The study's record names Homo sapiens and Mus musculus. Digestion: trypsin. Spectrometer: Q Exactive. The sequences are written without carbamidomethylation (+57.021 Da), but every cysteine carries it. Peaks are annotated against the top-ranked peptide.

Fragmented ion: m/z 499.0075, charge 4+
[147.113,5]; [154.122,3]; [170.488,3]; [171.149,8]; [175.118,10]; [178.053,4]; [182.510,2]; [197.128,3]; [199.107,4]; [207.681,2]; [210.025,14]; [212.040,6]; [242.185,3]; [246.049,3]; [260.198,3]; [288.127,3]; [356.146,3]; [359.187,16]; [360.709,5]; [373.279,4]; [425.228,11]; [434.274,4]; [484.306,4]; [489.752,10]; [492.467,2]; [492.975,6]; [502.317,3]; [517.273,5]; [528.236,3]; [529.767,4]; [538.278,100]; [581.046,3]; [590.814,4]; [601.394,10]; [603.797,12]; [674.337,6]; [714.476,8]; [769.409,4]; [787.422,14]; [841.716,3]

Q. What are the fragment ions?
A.
175.12 y1
360.71 y5++
425.23 y6++
489.75 y7++
538.28 y8++
359.19 y8+++
603.80 y9++
242.19 b2
674.34 b6
787.42 b7
529.77 y8-NH3++
769.41 b7-H2O
356.15 int. PEE

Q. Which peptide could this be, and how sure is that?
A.
  LKTEDSLMPEEEFLRR (99%)

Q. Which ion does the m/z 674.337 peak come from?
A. At m/z 674.337 the ion is b6, which denotes the first 6 residues (LKTEDS), charge 1+.

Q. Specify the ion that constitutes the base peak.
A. m/z 538.278 represents y8++, namely the last 8 residues (PEEEFLRR), charge 2+.